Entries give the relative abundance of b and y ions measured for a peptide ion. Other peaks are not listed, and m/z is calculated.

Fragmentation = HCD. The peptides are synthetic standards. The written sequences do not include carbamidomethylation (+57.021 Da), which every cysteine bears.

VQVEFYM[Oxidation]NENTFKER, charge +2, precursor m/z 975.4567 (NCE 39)
175.119 22 y1+
228.134 100 b2+
304.162 8 y2+
327.203 17 b3+
432.257 6 y3+
456.245 3 b4+
579.325 12 y4+
680.373 7 y5+
794.416 18 y6+
923.458 7 y7+
1037.501 20 y8+

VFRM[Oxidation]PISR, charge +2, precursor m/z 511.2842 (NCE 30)
175.119 100 y1+
247.144 11 b2+
262.151 8 y2+
388.216 8 y6++
403.245 31 b3+
472.288 58 y4+
619.323 24 y5+
760.417 17 b6+
847.449 11 b7+

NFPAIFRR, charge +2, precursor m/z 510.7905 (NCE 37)
175.119 34 y1+
262.119 9 b2+
296.190 2 y4++
331.220 2 y2+
331.708 2 y5++
359.171 4 b3+
380.235 100 y6++
430.208 1 b4+
453.769 15 y7++
478.288 6 y3+
591.373 6 y4+
662.410 9 y5+
759.462 35 y6+
846.462 2 b7+
906.531 1 y7+

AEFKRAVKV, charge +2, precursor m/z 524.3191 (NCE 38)
118.086 20 y1+
201.087 70 b2+
246.181 56 y2+
316.679 3 b5++
401.732 4 b7++
424.279 27 y7++
465.780 30 b8++
488.801 8 y8++
572.388 23 y5+
632.352 35 b5+
700.483 49 y6+
703.389 50 b6+
802.457 72 b7+
847.551 100 y7+
930.552 20 b8+
976.594 12 y8+

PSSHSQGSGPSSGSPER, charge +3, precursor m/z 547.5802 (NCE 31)
201.111 10 y3++
312.640 10 b6++
341.151 10 b7++
384.667 19 b8++
401.214 27 y3+
408.696 72 y8++
413.178 23 b9++
437.207 21 y9++
488.246 18 y4+
496.215 36 b5+
505.220 18 b11++
545.268 83 y5+
632.300 100 y6+
719.332 82 y7+
768.327 26 b8+
816.385 34 y8+
825.349 69 b9+
873.406 10 y9+